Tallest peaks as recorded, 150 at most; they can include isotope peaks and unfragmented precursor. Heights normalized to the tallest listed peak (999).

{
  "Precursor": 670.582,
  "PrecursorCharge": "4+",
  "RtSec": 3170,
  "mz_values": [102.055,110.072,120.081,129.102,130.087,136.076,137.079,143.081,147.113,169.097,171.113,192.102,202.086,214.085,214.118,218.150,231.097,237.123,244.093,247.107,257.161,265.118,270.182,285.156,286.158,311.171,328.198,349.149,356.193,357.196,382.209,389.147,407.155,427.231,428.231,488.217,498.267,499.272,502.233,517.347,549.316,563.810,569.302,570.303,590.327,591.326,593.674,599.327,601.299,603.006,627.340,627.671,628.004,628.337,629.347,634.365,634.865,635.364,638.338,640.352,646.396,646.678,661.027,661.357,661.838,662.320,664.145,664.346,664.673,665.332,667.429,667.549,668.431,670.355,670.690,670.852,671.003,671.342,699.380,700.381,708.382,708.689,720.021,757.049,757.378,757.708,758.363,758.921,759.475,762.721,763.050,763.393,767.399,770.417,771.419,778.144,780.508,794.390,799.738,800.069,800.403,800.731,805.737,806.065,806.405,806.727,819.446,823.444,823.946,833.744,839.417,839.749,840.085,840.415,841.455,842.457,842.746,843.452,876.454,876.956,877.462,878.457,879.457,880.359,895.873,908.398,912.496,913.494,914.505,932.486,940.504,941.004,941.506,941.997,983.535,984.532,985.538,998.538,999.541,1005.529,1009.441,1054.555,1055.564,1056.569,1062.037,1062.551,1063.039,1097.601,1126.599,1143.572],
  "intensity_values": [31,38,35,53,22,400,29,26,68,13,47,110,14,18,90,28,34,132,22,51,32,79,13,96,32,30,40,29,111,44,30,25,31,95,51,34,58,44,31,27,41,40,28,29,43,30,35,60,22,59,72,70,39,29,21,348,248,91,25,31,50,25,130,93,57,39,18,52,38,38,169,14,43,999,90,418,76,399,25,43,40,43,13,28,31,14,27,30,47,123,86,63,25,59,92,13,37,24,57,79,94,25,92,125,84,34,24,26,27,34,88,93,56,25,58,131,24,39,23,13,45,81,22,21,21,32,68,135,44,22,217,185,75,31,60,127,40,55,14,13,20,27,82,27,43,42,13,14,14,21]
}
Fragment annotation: 102.055 is immonium E, 110.072 is immonium H, 129.102 is y1-H2O, 130.087 is y1-NH3, 136.076 is immonium Y, 137.079 is immonium Y+i, 147.113 is y1, 237.123 is a2, 247.107 is b2-H2O, 265.118 is b2, 389.147 is internal EYN-H2O, 407.155 is internal EYN, 517.347 is y4, 627.340 is y16³⁺, 627.671 is y16³⁺+i, 628.004 is y16³⁺+2i, 628.337 is y16³⁺+3i, 646.396 is y5, 758.921 is y13²⁺, 759.475 is y6, 762.721 is y19³⁺, 763.050 is y19³⁺+i, 805.737 is y20³⁺, 806.065 is y20³⁺+i, 806.405 is y20³⁺+2i, 823.444 is y14²⁺, 823.946 is y14²⁺+i, 839.417 is y21³⁺, 839.749 is y21³⁺+i, 840.085 is y21³⁺+2i, 840.415 is y21³⁺+3i, 895.873 is b15-NH3²⁺, 940.504 is y16²⁺, 941.004 is y16²⁺+i, 941.506 is y16²⁺+2i, 1062.037 is y18²⁺, 1143.572 is y19²⁺
Top hit: YTEYNEPHESRTNADIIETLRK (secure)
Protein match: Myocyte-specific enhancer factor 2D (Mef2d, Q63943); Taxon: Mus musculus; Measured neutral mass: 2678.299 Da

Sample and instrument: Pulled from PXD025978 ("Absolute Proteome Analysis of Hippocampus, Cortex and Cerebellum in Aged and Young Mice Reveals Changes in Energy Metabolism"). The material is from Mus musculus. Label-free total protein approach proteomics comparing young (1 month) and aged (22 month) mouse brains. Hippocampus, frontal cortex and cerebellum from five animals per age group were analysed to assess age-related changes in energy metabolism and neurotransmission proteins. The sample: strain: C57BL/10J; extract: SDS lysate, MED FASP LysC and trypsin digest. Proteolytic enzyme: trypsin. Peptides were fragmented with HCD and the spectra were recorded on Q Exactive HF.